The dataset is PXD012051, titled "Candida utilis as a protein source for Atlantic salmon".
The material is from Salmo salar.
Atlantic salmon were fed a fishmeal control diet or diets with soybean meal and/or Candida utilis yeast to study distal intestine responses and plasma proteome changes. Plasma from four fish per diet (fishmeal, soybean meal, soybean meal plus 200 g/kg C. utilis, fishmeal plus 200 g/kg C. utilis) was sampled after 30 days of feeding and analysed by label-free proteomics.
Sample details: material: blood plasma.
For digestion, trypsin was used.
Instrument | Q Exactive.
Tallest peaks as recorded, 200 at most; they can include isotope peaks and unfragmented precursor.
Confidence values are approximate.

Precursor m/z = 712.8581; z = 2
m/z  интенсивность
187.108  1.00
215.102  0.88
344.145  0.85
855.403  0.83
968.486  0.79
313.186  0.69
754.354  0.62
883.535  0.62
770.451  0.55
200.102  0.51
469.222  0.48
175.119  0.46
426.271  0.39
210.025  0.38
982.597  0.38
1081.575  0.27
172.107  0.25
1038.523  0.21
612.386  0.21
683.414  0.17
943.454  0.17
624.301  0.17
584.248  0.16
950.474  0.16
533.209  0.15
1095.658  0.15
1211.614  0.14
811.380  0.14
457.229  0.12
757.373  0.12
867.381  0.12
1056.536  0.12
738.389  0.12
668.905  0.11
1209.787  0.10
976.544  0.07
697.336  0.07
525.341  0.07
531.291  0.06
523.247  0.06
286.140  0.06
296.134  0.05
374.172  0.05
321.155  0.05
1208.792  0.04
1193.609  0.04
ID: DVEILTGLDMYR
Match confidence: 0.99
Runners-up: none
Mods: none
Theoretical neutral mass: 1423.7017 Da
Bonds covered: 9 of 11
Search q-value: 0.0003
Protein match: Ectonucleotide pyrophosphatase/phosphodiesterase family member 2 (enpp2l, A0ABM3E2E4)
Species: Salmo salar
Measured neutral mass: 1423.702 Da
Order not fixed by the main ion series: D1-V2, M10-Y11
Annotation: 175.119 -> y1, 469.222 -> y3, 584.248 -> y4, 697.336 -> y5, 754.354 -> y6, 855.403 -> y7, 968.486 -> y8, 1081.575 -> y9, 215.102 -> b2, 344.145 -> b3, 457.229 -> b4, 321.155 -> y2-17, 950.474 -> y8-18, 187.108 -> a2, 286.140 -> int. GLD